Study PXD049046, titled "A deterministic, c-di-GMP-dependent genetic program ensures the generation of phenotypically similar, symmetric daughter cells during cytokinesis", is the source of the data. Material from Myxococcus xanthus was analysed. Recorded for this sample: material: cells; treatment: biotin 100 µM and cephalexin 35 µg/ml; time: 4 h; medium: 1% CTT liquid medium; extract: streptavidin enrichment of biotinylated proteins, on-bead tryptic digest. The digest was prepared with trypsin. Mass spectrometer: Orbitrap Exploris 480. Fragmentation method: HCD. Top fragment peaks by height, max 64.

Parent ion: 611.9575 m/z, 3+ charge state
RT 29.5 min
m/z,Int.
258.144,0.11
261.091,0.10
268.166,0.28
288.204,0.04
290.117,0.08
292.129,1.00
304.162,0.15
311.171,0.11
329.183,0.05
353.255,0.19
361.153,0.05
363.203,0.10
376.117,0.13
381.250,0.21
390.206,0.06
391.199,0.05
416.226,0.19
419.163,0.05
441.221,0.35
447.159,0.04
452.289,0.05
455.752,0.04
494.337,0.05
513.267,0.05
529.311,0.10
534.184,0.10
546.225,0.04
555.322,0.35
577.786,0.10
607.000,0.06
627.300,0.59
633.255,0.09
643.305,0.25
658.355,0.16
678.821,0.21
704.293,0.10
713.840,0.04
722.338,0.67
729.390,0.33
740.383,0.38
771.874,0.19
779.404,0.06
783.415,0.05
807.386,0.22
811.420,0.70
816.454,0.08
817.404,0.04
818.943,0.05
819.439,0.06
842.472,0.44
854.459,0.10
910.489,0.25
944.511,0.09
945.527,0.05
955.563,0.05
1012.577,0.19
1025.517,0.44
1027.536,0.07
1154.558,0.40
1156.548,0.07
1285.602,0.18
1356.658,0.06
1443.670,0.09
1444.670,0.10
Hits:
1. GYAVSAMEDVALWHER (high)
PTMs: none
Molecular formula: C81H120N22O25S
Monoisotopic mass: 1832.8516 Da
Precursor mass error: -0.5 ppm
Interpreted peaks: int. AVS = 258.144 | int. ME = 261.091 | int. SAM = 290.117 | b3 = 292.129 | y2 = 304.162 | int. AVSA = 329.183 | a4 = 363.203 | int. MED = 376.117 | b4 = 391.199 | int. SAME = 419.163 | y3 = 441.221 | y7 2+ = 455.752 | y8 2+ = 513.267 | y9 2+ = 577.786 | y4 = 627.300 | y10 2+ = 643.305 | y11 2+ = 678.821 | y12 2+ = 722.338 | y5 = 740.383 | y13 2+ = 771.874 | y14 2+ = 807.386 | y6 = 811.420 | y7 = 910.489 | y8 = 1025.517 | y9 = 1154.558 | y10 = 1285.602 | y12 = 1443.670 | y12 13C = 1444.670
Probable co-eluting peptide: LPGILAEIPGSR, 2+, precursor 611.86. Ions: b3 = 268.166 | b4 = 381.250 | y4 = 416.226 | b5 = 494.337 | y5 = 529.311 | y6 = 658.355 | y7 = 729.390 | y8 = 842.472 | y9 = 955.563 | y10 = 1012.577